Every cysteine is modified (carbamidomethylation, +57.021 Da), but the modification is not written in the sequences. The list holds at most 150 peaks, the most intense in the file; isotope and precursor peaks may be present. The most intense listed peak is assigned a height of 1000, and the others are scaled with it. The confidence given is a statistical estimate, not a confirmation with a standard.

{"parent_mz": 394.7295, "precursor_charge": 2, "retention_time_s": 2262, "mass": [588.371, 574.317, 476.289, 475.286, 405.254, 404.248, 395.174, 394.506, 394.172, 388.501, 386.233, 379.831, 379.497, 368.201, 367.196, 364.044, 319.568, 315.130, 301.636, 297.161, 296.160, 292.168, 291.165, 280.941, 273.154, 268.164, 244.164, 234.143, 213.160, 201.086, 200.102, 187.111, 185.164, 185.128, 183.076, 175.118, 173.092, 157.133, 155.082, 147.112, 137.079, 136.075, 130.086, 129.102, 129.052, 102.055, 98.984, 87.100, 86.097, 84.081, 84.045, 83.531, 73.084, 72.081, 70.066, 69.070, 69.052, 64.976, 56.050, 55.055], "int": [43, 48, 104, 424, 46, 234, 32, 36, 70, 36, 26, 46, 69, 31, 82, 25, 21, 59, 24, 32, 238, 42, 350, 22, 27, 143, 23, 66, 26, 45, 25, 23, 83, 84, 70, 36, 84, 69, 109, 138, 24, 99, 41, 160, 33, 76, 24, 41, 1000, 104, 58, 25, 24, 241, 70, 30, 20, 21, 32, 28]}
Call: EAIALGSK (prob. 99%)
Modified residues: none
Calculated mass: 787.4440 Da
Backbone bonds with an ion: 6 of 7
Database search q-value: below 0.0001
Species: Bacillus atrophaeus
Peak identities: imm(E-H2O) = 84.045 | imm(K-NH3) = 84.081 | imm(L/I) = 86.097 | imm(L/I) 13C = 87.100 | a1 = 102.055 | y1-H2O = 129.102 | y1-NH3 = 130.086 | y1 = 147.112 | internal AI-CO = 157.133 | a2 = 173.092 | b2-H2O = 183.076 | internal AI = 185.128 | b2 = 201.086 | y2 = 234.143 | y3-H2O = 273.154 | y3 = 291.165 | y3 13C = 292.168 | b3-H2O = 296.160 | b3-H2O 13C = 297.161 | b4-H2O = 367.196 | b4-H2O 13C = 368.201 | y4 = 404.248 | y4 13C = 405.254 | y5 = 475.286 | y5 13C = 476.289 | y6 = 588.371

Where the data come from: Sampled organism(s): Bacillus atrophaeus ATCC 9372. Conditions of this sample: strain: ATCC 9372; material: spores; extract: SDS-PAGE single band, trypsin digest. Peptides were generated by digestion with trypsin. Instrument: Q Exactive HF.